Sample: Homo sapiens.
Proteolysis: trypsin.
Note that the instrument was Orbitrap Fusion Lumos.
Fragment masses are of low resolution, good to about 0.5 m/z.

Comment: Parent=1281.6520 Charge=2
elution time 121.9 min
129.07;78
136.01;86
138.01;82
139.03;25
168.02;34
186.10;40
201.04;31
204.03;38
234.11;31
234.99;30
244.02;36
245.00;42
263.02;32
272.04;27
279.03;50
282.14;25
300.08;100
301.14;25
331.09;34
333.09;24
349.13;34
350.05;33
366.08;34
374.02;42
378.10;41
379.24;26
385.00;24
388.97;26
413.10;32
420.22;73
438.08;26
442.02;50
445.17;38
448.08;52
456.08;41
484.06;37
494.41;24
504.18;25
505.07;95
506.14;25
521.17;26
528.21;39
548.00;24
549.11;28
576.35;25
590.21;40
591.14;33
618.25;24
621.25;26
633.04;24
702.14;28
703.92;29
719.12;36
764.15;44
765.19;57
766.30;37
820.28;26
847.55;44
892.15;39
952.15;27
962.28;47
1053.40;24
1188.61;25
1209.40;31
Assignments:
y3+: 374.02
y5+: 590.21
y6+: 719.12
y8+: 962.28
y10+: 1188.61
y12++: 703.92
b2+: 186.10
b3+: 349.13
b4+: 448.08
b8+: 892.15
y6-NH3+: 702.14
b2-H2O+: 168.02
b3-H2O+: 331.09
imm Y: 136.01
Possible identities: {"KGYVSLEDYTAFLIDKESENIK": "near certain, 99%"}
PTMs: none
Calculated monoisotopic mass: 2561.2901 Da
Precursor error: -0.3 ppm
Explained intensity: 23%
Bond coverage: 10 of 21
Protein: Spectrin alpha chain, erythrocytic 1 (SPTA1, P02549)
Location: 2331-2352
Precursor neutral mass: 2561.289 Da
Order not shown by the fragments: K1-G2, S5-D8, Y9-T10, A11-F12, D15-K16, S18-E19, N20-K22